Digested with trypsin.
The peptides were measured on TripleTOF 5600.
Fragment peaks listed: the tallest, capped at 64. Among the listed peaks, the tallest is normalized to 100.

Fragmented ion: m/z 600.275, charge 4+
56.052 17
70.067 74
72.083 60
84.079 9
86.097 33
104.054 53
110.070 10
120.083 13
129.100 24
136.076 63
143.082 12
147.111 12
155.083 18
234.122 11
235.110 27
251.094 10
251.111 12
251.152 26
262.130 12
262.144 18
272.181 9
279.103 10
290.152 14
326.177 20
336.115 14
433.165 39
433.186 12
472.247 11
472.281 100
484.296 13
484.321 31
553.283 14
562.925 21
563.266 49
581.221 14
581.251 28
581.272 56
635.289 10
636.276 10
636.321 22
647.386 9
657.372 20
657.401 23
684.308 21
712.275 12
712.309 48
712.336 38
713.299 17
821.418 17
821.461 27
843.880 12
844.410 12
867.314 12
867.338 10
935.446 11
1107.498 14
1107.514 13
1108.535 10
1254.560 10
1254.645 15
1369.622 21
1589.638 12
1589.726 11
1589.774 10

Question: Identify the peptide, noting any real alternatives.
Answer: IHGESGMPGYDFGDDYGKPLDK
Chance of being right: 0.99

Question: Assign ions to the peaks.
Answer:
mz,ion
147.111,y1 +K
262.144,y2 +D
472.281,y4 +PL
657.401,y6 +GK
935.446,y8 +DY
1107.514,y10 +GD
1254.560,y11 +F
1369.622,y12 +D
1589.726,y14 +GY
843.880,y15++ +P
562.925,y15+++
251.152,b2 +IH
581.272,b6
712.309,b7 +M
129.100,y1-H2O
290.152,b3-H2O
563.266,b6-H2O
684.308,a7
155.083,internal-PG
336.115,internal-GYD
433.165,internal-PGYD
70.067,imm. P
84.079,imm. K-NH3
86.097,imm. L/I
104.054,imm. M
110.070,imm. H
120.083,imm. F
136.076,imm. Y
1108.535,y10 iso1

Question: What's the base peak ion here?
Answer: It is y4 at m/z 472.281: the last 4 residues (PLDK), charge 1+.